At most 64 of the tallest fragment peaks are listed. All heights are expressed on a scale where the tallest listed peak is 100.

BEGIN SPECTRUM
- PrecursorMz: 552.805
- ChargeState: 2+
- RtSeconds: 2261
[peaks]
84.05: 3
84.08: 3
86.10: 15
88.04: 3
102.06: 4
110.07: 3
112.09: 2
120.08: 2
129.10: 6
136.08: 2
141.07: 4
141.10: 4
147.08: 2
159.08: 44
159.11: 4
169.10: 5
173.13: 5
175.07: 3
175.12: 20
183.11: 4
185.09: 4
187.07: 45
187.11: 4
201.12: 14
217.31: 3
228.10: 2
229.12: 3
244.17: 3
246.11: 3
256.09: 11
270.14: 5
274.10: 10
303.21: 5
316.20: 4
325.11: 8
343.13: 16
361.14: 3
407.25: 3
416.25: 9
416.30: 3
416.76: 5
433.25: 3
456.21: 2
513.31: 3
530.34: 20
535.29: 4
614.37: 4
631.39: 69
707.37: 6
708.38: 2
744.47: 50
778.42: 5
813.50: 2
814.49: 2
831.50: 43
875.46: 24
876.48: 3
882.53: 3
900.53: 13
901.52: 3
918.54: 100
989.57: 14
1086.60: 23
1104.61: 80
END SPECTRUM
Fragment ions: {"175.12": "y1", "303.21": "y2", "416.30": "y3", "530.34": "y4", "631.39": "y5", "316.20": "y5^2", "744.47": "y6", "831.50": "y7", "918.54": "y8", "989.57": "y9", "187.07": "b2", "274.10": "b3", "361.14": "b4", "513.31": "y4-NH3", "614.37": "y5-NH3", "813.50": "y7-H2O", "814.49": "y7-NH3", "407.25": "y7-H2O^2", "900.53": "y8-H2O", "901.52": "y8-NH3", "256.09": "b3-H2O", "343.13": "b4-H2O", "456.21": "b5-H2O", "88.04": "a1", "159.08": "a2", "246.11": "a3", "147.08": "internal SS-CO", "173.13": "internal SL-CO", "175.07": "internal SS", "183.11": "internal SL-H2O", "201.12": "internal SL", "84.08": "K-NH3 immonium", "86.10": "L/I immonium", "112.09": "R-NH3 immonium"}
Peptide: DASSLTNLKR (prob. 99%)
Modified residues: none
Chemical formula: C45H81N15O17
Backbone bonds with an ion: 9 of 9
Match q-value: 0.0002
Organism: Homo sapiens
Measured neutral mass: 1103.595 Da

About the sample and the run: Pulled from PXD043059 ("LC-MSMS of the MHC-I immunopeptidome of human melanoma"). Sample: Homo sapiens. Recorded for this sample: extract: MHC class I immunoprecipitated peptides. Proteolytic digestion was not part of the sample preparation. Note that the instrument was orbitrap.